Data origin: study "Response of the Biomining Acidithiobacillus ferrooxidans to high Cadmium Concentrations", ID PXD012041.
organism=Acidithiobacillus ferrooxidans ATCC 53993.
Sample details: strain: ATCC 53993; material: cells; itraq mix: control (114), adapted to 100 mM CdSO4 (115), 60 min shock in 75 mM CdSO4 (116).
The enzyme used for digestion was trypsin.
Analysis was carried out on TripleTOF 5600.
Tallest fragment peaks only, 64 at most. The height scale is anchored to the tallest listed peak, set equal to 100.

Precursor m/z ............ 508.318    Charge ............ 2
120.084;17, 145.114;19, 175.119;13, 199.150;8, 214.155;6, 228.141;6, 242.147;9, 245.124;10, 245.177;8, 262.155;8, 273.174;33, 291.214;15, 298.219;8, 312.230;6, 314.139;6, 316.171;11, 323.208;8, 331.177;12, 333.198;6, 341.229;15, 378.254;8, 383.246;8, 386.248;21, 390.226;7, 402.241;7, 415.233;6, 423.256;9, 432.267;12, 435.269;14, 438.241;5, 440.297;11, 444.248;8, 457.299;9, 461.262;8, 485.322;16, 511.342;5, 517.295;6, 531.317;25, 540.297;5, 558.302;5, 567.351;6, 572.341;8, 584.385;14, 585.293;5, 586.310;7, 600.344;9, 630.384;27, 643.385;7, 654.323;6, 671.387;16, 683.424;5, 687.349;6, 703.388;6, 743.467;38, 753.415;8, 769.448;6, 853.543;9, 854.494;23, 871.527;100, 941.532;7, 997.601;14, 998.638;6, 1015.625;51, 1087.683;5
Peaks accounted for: y1 (175.119), y2 (262.155), y5 (531.317), y6 (630.384), y7 (743.467), b2 (386.248), b3 (485.322), b4 (584.385), y2-NH3 (245.124), y4-NH3 (415.233), b4-NH3 (567.351), a1 (245.177), precursor (1015.625)
Ranking:
1. [iTRAQ4plex]-QIVVVASR | 0.99
Chemical formula: C42[13C]3H82N13[15N]O12
Monoisotopic mass: 1014.6308 Da
Matched intensity: 30%
Cleavages seen: 6 of 7
Taxon: Acidithiobacillus ferrooxidans
Observed mass: 1014.621 Da
Stretches of unproven order: V5-A6